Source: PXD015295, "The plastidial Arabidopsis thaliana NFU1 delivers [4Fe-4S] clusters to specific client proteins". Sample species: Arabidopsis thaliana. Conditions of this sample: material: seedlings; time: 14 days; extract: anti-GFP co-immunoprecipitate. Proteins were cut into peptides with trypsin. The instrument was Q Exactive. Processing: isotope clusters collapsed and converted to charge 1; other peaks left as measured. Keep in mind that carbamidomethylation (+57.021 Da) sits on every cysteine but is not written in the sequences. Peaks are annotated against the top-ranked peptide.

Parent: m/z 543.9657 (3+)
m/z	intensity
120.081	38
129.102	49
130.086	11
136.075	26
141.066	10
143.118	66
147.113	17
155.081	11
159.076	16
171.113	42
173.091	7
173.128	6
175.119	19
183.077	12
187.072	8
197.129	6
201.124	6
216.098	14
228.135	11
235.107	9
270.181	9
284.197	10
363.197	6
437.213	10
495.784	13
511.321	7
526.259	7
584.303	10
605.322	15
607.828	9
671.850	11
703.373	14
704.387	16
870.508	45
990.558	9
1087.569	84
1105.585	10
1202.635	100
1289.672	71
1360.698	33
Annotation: y11 at 1202.635, y10-H2O at 1087.569, y12 at 1289.672, a2 at 143.118, b2 at 171.113, y13 at 1360.698, y1 at 175.119, int. AS at 159.076, y6 at 704.387, y5 at 605.322, y9(2+) at 495.784, y13-H2O(2+) at 671.850, int. LVA at 284.197, int. AS-H2O at 141.066, y10 at 1105.585, b3 at 270.181, y9 at 990.558, y3 at 363.197
Candidate peptides:
1. GLVASPDGTKVLETSR: 99%
PTMs: none
Theoretical neutral mass: 1628.8733 Da
Error: +1.2 ppm
Matched intensity: 62%
Cleavages seen: 10 of 15
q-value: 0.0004
Measured neutral mass: 1628.875 Da
Order not shown by the fragments: G1-L2, G8-K10, L12-E13, T14-S15